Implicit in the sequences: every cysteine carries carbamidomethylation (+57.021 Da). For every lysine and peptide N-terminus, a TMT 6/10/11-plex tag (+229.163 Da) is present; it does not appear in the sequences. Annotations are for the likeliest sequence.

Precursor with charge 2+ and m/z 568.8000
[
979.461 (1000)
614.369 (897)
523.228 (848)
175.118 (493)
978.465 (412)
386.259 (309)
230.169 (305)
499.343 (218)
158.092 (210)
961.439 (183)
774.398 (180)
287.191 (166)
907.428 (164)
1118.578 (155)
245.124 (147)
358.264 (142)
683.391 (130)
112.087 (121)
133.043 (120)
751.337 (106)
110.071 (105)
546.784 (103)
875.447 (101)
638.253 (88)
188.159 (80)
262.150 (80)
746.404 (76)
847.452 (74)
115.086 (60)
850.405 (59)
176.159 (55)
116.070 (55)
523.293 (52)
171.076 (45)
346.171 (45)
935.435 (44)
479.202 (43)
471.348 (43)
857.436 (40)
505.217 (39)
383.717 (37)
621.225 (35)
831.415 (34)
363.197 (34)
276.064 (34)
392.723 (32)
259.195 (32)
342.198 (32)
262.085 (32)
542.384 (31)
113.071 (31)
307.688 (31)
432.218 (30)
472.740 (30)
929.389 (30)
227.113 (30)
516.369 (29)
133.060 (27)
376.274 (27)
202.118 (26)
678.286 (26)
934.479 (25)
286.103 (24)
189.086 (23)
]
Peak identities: 175.118 [y1+]; 262.150 [y2+]; 363.197 [y3+]; 523.228 [y4+]; 638.253 [y5+]; 751.337 [y6+]; 850.405 [y7+]; 287.191 [b1+]; 386.259 [b2+]; 499.343 [b3+]; 614.369 [b4+]; 774.398 [b5+]; 875.447 [b6+]; 158.092 [y1-NH3+]; 245.124 [y2-NH3+]; 346.171 [y3-NH3+]; 505.217 [y4-H2O+]; 621.225 [y5-NH3+]; 857.436 [b6-H2O+]; 259.195 [a1+]; 358.264 [a2+]; 471.348 [a3+]; 746.404 [a5+]; 847.452 [a6+]; 171.076 [int TS-H2O]; 189.086 [int TS]; 262.085 [int CT]; 276.064 [int DC]; 112.087 [imm(R-NH3)]; 133.043 [imm(C(cam))]; 230.169 [cleaved tag]
Possible peptides:
1. GVIDCTSR, probability 99%
Formula: C43[13C]4H82N13[15N]O16S | Error: -0.4 ppm | Bond coverage: 7 of 7 | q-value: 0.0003 | Stretches of unproven order: none

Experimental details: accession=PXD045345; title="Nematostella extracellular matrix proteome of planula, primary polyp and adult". The sample under study is from Nematostella vectensis. Sample conditions: material: decellularized mesoglea (extracellular matrix). The proteins underwent trypsin digestion. The experiment used Q Exactive as its mass spectrometer.